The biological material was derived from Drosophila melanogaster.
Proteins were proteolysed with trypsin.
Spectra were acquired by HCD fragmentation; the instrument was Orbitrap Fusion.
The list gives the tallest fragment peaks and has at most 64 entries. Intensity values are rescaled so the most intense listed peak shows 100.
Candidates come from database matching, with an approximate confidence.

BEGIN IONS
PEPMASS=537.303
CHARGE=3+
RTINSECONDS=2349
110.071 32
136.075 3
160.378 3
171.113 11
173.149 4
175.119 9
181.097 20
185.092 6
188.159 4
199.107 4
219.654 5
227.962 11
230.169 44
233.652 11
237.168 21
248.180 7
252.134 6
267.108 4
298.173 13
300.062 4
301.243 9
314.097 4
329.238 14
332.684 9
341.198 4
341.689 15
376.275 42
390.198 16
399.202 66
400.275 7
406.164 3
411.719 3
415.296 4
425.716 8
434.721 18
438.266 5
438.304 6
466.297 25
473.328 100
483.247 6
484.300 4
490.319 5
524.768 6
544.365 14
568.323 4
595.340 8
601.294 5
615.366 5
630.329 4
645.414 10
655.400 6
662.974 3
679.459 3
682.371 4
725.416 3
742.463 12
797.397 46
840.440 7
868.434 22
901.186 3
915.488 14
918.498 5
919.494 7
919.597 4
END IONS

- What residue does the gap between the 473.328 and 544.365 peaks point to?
  The two peaks differ by 71.037; this matches alanine (A), residue mass 71.037.

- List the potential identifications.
  #1 (tmt)-VHESDAPTAPK(tmt) | confident

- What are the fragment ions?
  473.328 y2+ | 399.202 b5++ | 797.397 b5+ | 230.169 tag ion | 376.275 y1+ | 110.071 immonium H | 466.297 b2+ | 868.434 b6+ | 237.168 y2++ | 181.097 int. PT-H2O | 434.721 b6++ | 390.198 b5-H2O++ | 341.689 b4++ | 329.238 b1+ | 544.365 y3+ | 298.173 b3++ | 742.463 y5+ | 171.113 int. PT-CO | 233.652 b2++ | 645.414 y4+ | 301.243 a1+ | 332.684 b4-H2O++ | 595.340 b3+ | 425.716 b6-H2O++ | 840.440 a6+ | 483.247 b7++ | 524.768 b8-H2O++ | 438.304 a2+ | 199.107 int. PT | 267.108 int. HE | 682.371 b4+

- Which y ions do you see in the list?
  y1, y2, y3, y4 and y5.

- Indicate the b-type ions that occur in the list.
  b1, b2, b3, b4, b5, b6 and b7.